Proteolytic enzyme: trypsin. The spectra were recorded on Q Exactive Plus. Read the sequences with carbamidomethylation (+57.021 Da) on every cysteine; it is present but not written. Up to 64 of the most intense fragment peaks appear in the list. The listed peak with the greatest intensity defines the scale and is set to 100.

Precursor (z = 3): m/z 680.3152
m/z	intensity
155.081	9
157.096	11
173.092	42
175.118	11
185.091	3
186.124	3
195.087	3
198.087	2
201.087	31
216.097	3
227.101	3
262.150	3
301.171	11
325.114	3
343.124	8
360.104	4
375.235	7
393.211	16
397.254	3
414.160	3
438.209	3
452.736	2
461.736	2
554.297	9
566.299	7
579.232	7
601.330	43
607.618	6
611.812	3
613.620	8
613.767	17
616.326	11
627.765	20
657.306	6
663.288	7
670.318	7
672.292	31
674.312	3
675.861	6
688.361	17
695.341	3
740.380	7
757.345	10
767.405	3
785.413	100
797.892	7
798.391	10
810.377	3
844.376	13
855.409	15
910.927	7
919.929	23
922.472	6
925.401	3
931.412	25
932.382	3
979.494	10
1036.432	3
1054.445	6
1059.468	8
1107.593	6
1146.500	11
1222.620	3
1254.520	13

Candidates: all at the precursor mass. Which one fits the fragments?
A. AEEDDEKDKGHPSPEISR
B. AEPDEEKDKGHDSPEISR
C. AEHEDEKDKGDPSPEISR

AEEDDEKDKGHPSPEISR, candidate A.

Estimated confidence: 99%
Labelled peaks:
ion	m/z
int(PS-CO)	157.096
a2	173.092
y1	175.118
int(PS)	185.091
int(KG)	186.124
int(GH)	195.087
b2	201.087
int(PE)	227.101
y2	262.150
y5^2	301.171
int(EDD)	360.104
y3	375.235
y7^2	393.211
int(DKGH)	438.209
y8-H2O^2	452.736
y8^2	461.736
y10^2	554.297
y5	601.330
y11^2	611.812
y16^3	613.620
b11^2	627.765
precursor-H2O^3	674.312
y12^2	675.861
y6	688.361
y13^2	740.380
y7-H2O	767.405
y7	785.413
y14^2	797.892
y14^2 isotope	798.391
y15^2	855.409
y16-H2O^2	910.927
y16^2	919.929
y8	922.472
y9	979.494
y10	1107.593
y11	1222.620
b11	1254.520